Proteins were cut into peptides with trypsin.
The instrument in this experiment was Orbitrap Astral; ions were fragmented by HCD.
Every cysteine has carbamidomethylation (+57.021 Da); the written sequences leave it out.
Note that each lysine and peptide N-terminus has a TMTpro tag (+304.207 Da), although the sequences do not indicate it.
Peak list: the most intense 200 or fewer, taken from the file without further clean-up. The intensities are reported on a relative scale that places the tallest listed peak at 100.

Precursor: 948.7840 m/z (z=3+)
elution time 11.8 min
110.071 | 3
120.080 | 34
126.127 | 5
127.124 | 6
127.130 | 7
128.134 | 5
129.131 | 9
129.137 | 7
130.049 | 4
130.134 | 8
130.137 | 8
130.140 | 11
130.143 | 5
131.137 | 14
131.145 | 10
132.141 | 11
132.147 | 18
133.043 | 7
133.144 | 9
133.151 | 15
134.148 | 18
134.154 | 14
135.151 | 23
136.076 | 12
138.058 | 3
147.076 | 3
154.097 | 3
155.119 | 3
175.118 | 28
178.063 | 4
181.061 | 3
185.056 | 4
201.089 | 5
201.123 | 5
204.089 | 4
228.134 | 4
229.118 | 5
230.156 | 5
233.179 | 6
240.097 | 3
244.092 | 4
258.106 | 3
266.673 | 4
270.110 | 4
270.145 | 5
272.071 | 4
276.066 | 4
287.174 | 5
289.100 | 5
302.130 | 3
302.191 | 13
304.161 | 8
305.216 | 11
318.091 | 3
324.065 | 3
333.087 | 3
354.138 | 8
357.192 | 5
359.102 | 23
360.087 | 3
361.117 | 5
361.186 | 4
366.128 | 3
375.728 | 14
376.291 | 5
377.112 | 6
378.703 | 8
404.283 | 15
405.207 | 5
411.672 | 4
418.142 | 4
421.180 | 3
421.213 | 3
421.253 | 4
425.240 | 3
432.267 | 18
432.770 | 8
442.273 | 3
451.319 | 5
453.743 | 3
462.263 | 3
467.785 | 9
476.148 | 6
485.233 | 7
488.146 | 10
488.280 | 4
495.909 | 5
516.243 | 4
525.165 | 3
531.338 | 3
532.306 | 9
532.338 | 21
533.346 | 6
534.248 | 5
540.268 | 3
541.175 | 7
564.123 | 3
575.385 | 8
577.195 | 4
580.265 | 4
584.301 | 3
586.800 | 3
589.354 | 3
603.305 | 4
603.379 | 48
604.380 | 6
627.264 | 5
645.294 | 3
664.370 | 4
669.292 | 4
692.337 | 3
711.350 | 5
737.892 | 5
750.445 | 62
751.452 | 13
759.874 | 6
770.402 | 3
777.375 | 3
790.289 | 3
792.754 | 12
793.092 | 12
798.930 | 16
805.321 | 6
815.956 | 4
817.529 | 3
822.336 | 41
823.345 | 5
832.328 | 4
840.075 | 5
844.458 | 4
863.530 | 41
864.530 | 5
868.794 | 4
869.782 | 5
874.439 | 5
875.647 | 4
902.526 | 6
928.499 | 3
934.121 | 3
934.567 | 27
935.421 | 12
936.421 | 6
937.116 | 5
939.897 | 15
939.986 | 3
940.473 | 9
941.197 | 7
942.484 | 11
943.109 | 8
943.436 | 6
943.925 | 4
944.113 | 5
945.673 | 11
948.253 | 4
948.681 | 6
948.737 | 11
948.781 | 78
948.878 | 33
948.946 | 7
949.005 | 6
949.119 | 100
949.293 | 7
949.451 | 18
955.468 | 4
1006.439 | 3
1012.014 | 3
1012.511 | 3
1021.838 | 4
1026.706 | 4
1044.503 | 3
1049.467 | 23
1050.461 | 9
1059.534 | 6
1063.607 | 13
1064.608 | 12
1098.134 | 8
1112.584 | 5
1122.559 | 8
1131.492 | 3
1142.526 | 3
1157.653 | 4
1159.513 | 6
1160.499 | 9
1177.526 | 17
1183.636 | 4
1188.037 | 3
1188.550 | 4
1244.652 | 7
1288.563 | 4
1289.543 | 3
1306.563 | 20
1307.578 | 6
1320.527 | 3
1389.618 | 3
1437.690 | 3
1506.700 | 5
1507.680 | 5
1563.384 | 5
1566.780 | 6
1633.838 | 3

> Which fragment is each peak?
175.118 -> y1 +R; 304.161 -> y2 +E; 405.207 -> y3 +T; 534.248 -> y4 +E; 822.336 -> y6 +CQ; 411.672 -> y6^2+; 935.421 -> y7 +I; 1049.467 -> y8 +N; 1177.526 -> y9 +Q; 1306.563 -> y10 +E; 404.283 -> b1 +V; 532.338 -> b2 +Q; 603.379 -> b3 +A; 750.445 -> b4 +F; 863.530 -> b5 +L; 934.567 -> b6 +A; 1063.607 -> b7 +E; 516.243 -> y4-18; 805.321 -> y6-17; 1159.513 -> y9-18; 1160.499 -> y9-17; 580.265 -> y9-18^2+; 1288.563 -> y10-18; 1289.543 -> y10-17; 376.291 -> a1; 575.385 -> a3; 943.109 -> precursor-17^3+; 948.781 -> precursor^3+; 201.089 -> int(AE); 201.123 -> int(TV); 228.134 -> int(NI); 229.118 -> int(VE); 240.097 -> int(EQ-18); 258.106 -> int(EQ); 276.066 -> int(CD); 359.102 -> int(CDT-18); 361.117 -> int(AEC); 377.112 -> int(CDT); 485.233 -> int(EQNI); 120.080 -> F immonium; 133.043 -> C(cam) immonium; 305.216 -> cleaved tag; 126.127 -> tag reporter; 127.124 -> tag reporter; 127.130 -> tag reporter; 128.134 -> tag reporter; 129.131 -> tag reporter; 129.137 -> tag reporter; 130.134 -> tag reporter; 130.137 -> tag reporter; 130.140 -> tag reporter; 130.143 -> tag reporter; 131.137 -> tag reporter; 131.145 -> tag reporter; 132.141 -> tag reporter; 132.147 -> tag reporter; 133.144 -> tag reporter; 133.151 -> tag reporter; 134.148 -> tag reporter; 134.154 -> tag reporter; 135.151 -> tag reporter; 533.346 -> b2 M+1; 604.380 -> b3 M+1; 751.452 -> b4 M+1; 823.345 -> y6 M+1; 864.530 -> b5 M+1; 936.421 -> y7 M+1; 943.436 -> precursor-17^3+ M+1; 1064.608 -> b7 M+1

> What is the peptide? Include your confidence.
VQAFLAECDTVEQNICQETER (confident, 99%)

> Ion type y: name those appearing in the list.
y1, y2, y3, y4, y6, y7, y8, y9 and y10.